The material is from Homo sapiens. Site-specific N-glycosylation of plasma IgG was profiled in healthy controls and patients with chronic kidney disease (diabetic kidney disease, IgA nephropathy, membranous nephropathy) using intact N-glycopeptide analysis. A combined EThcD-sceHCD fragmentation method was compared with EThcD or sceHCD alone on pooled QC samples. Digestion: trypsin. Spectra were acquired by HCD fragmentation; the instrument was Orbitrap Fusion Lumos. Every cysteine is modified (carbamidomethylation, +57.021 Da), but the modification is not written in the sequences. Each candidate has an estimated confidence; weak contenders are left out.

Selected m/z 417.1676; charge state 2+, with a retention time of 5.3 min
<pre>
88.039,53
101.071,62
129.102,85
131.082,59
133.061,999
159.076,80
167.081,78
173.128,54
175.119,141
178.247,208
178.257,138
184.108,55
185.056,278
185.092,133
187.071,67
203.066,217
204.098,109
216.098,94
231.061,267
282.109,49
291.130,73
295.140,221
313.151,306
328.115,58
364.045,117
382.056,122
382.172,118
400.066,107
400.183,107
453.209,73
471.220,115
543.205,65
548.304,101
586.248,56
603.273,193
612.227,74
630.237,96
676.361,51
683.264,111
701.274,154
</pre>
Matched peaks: 88.039 -> a1 | 101.071 -> Imm-Q | 131.082 -> SA-28 internal | 133.061 -> y1 | 159.076 -> SA internal | 167.081 -> PS-18 internal | 185.092 -> PS internal | 187.071 -> y2-17 | 203.066 -> a2 | 204.098 -> y2 | 216.098 -> SQ internal | 231.061 -> b2 | 291.130 -> y3 | 295.140 -> PSQ-18 internal | 313.151 -> PSQ internal | 328.115 -> b3 | 400.183 -> PSQS internal | 471.220 -> PSQSA internal | 543.205 -> b5 | 586.248 -> y6-17 | 603.273 -> y6 | 612.227 -> b6-18 | 630.237 -> b6 | 683.264 -> b7-18 | 701.274 -> b7
Peptide call: DDPSQSAN - 98%
Bonds covered: 5 of 7
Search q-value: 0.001
Neutral mass: 832.321 Da
Cleavage: one end was not made by the enzyme